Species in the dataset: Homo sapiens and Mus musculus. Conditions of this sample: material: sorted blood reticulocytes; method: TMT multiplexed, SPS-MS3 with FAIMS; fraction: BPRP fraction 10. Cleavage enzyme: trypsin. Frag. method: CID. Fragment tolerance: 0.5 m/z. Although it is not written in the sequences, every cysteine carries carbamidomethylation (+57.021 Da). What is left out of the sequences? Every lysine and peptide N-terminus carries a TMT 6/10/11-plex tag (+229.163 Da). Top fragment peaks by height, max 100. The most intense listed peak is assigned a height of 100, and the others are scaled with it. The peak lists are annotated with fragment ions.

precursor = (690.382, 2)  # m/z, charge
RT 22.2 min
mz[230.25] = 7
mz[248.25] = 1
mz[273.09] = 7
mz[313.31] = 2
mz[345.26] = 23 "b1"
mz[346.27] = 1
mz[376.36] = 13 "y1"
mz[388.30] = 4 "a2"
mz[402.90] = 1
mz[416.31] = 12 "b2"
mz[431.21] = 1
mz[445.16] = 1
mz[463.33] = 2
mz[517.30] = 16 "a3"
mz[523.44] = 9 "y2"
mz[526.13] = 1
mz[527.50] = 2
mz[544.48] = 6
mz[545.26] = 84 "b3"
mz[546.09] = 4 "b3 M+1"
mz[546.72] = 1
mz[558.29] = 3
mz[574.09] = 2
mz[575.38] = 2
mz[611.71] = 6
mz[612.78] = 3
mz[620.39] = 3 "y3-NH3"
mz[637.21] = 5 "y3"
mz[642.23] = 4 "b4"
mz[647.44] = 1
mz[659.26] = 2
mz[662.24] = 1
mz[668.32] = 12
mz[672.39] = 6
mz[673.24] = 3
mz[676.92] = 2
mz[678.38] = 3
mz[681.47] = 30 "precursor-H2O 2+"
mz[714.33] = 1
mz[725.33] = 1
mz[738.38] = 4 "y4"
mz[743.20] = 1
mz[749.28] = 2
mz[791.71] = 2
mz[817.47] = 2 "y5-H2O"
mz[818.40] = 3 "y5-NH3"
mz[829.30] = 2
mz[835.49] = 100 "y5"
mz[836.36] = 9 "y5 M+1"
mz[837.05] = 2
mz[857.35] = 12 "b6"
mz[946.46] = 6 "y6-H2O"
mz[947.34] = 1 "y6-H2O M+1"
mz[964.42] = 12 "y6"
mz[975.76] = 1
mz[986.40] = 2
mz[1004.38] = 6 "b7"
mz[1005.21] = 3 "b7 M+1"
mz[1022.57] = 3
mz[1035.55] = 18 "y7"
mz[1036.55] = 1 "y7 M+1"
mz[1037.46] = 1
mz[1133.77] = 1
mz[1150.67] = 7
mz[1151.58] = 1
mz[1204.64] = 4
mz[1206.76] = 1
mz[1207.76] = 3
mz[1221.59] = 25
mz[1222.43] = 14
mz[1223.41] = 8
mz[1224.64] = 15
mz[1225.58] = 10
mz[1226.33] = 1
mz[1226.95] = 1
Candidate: DAEPTNFK (very high, 99%)
Elemental formula: C56[13C]8H100N12[15N]2O19
Calculated mass: 1378.7498 Da
Explained intensity: 67%
Backbone bonds with an ion: 7 of 7
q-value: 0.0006
Protein: Condensin complex subunit 2 (Ncaph, Q8C156)
Residues: 140-147
Organism: Mus musculus
Order not fixed by the main ion series: none